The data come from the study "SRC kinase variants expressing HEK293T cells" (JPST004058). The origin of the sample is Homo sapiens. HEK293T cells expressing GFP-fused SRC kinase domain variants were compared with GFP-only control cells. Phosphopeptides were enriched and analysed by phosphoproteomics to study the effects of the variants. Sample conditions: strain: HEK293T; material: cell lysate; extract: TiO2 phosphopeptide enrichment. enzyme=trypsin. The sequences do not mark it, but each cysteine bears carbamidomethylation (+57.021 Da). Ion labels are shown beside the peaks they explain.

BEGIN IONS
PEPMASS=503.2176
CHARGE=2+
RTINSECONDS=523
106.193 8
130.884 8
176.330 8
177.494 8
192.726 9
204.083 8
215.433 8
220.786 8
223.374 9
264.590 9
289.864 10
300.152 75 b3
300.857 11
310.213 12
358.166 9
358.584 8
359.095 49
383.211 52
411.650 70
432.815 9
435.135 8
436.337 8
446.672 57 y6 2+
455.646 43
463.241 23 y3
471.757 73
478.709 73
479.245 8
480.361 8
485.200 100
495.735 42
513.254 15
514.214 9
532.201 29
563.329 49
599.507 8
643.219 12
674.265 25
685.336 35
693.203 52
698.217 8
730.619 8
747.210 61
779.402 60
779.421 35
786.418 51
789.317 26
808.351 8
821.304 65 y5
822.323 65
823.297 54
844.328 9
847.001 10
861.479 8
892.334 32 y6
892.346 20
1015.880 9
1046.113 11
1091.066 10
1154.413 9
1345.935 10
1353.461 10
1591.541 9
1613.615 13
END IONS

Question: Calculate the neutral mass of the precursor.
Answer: 1004.421 Da [(m/z − 1.00728) × 2].

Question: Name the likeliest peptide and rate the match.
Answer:
1. LADY(ph)CRK (0.95)